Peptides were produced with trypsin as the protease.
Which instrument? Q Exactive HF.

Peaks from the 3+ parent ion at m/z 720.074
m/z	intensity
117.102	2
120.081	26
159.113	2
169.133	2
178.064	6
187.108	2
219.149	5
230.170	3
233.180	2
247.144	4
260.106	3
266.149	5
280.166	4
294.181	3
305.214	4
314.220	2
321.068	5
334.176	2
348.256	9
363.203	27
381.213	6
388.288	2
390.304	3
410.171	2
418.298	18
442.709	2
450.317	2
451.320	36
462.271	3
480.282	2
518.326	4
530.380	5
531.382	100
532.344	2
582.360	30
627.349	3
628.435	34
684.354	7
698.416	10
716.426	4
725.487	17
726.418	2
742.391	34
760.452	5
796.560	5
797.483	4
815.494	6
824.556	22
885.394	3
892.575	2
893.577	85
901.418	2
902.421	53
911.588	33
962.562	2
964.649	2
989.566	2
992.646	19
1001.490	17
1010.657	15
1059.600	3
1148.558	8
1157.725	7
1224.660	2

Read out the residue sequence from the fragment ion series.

At charge 3+, a precursor m/z of 720.074 gives a neutral mass of 2157.200 Da.

y series read C-terminus first; origin at water plus a proton (19.018):
y1 451.320: +432.302 = K(+304.21)
y2 582.360: +131.040 = M
y3 742.391: +160.031 = C(+57.02)
y4 902.421: +160.030 = C(+57.02)
y5 1001.490: +99.069 = V
y6 1148.558: +147.068 = F
End of the y ladder to MH+: 1009.65 = residues not identified by this step

The b series is read from the N-terminus and starts from a proton (1.007):
b1 418.298: +417.291 = L/I with the terminal +304.21
b2 531.382: +113.084 = L/I
b3 628.435: +97.053 = P
b4 725.487: +97.052 = P
b5 824.556: +99.069 = V
b6 911.588: +87.032 = S
b7 1010.657: +99.069 = V
b8 1157.725: +147.068 = F

Sequence matched: (tmtpro)-ILPPVSVFVC(cam)C(cam)MK(tmtpro) (theoretical mass 2157.201 Da). The mass differences alone cannot distinguish L from I.

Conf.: 0.99
Peaks accounted for: 120.081 = imm F, 159.113 = internal-VS-CO, 187.108 = internal-VS, 219.149 = internal-VF-CO, 247.144 = internal-VF, 260.106 = internal-VC(cam), 294.181 = internal-PPV, 305.214 = cleaved tag, 321.068 = internal-C(cam)C(cam), 334.176 = internal-SVF, 381.213 = internal-PPVS, 390.304 = a1, 418.298 = b1, 451.320 = y1, 480.282 = internal-PPVSV, 531.382 = b2, 582.360 = y2, 627.349 = internal-PPVSVF, 628.435 = b3, 725.487 = b4, 742.391 = y3, 796.560 = a5, 824.556 = b5, 885.394 = y4-NH3, 893.577 = b6-H2O, 902.421 = y4, 911.588 = b6, 992.646 = b7-H2O, 1001.490 = y5, 1010.657 = b7, 1148.558 = y6, 1157.725 = b8